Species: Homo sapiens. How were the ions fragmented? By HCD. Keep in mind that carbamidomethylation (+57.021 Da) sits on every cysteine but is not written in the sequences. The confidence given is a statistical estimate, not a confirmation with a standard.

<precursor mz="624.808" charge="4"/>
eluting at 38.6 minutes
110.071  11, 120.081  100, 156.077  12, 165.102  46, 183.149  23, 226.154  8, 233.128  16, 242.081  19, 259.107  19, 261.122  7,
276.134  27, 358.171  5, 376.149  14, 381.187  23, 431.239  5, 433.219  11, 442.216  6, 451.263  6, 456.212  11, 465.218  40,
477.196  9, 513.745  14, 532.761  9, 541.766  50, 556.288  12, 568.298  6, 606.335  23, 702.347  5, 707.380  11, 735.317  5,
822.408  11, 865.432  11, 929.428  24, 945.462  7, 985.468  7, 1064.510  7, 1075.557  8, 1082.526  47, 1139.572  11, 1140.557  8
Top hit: FQPPHVHM(+15.99)VDPIPYDTPKPAGH [probable, 90%]
Elemental formula: C115H166N30O31S
Share of listed intensity explained: 64%
Bond coverage: 9 of 21
From protein: Metallophosphoesterase MPPED2 (MPPED2, Q15777)
Annotation: 156.077 (y1), 381.187 (y4), 606.335 (y6), 707.380 (y7), 822.408 (y8), 985.468 (y9), 1082.526 (y10), 541.766 (y10++), 945.462 (y17++), 276.134 (b2), 1064.510 (y10-H2O), 532.761 (y10-H2O++), 259.107 (b2-NH3), 1140.557 (b10-CH4SO), 226.154 (PK internal), 233.128 (PY-CO internal), 261.122 (PY internal), 376.149 (PYD internal), 431.239 (PPHV internal), 451.263 (PKPAG internal), 477.196 (PYDT internal), 568.298 (PPHVH internal), 702.347 (PYDTPK internal), 110.071 (H immonium), 120.081 (F immonium)